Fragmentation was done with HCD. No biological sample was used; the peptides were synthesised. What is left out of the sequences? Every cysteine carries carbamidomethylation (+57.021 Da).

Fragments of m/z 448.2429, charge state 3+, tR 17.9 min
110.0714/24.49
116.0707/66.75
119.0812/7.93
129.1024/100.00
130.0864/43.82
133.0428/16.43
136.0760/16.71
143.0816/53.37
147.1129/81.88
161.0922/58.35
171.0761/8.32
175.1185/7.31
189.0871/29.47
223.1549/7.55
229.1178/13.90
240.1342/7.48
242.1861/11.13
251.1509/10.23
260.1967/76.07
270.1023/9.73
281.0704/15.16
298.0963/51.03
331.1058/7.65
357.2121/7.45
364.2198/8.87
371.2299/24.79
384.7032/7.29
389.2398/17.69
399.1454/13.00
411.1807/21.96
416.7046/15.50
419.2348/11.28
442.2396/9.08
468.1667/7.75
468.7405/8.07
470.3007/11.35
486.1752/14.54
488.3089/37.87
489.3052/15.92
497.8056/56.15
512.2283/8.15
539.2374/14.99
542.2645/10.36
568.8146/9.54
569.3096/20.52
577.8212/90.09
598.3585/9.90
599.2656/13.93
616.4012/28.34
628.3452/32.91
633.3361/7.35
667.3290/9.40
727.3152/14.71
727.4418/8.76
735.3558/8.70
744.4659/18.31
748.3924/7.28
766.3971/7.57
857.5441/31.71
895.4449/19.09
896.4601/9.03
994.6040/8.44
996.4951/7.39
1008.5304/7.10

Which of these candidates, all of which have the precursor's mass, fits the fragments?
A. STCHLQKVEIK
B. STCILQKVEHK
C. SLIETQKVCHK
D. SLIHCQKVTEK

Answer: A

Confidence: 99%
Peak assignments: 147.1129: y1; 260.1967: y2; 389.2398: y3; 488.3089: y4; 616.4012: y5; 744.4659: y6; 857.5441: y7; 994.6040: y8; 497.8056: y8^2; 577.8212: y9^2; 628.3452: y10^2; 419.2348: y10^3; 189.0871: b2; 486.1752: b4; 599.2656: b5; 727.3152: b6; 542.2645: b9^2; 129.1024: y1-H2O; 130.0864: y1-NH3; 242.1861: y2-H2O; 371.2299: y3-H2O; 470.3007: y4-H2O; 727.4418: y6-NH3; 364.2198: y6-NH3^2; 568.8146: y9-H2O^2; 569.3096: y9-NH3^2; 171.0761: b2-H2O; 331.1058: b3-H2O; 468.1667: b4-H2O; 468.7405: b8-H2O^2; 161.0922: a2; 442.2396: parent-H2O^3; 223.1549: internal HL-CO; 229.1178: internal VE; 251.1509: internal HL; 270.1023: internal CH-CO; 298.0963: internal CH; 357.2121: internal KVE; 399.1454: internal TCH; 411.1807: internal CHL; 512.2283: internal TCHL; 539.2374: internal CHLQ; 110.0714: H immonium; 133.0428: C(cam) immonium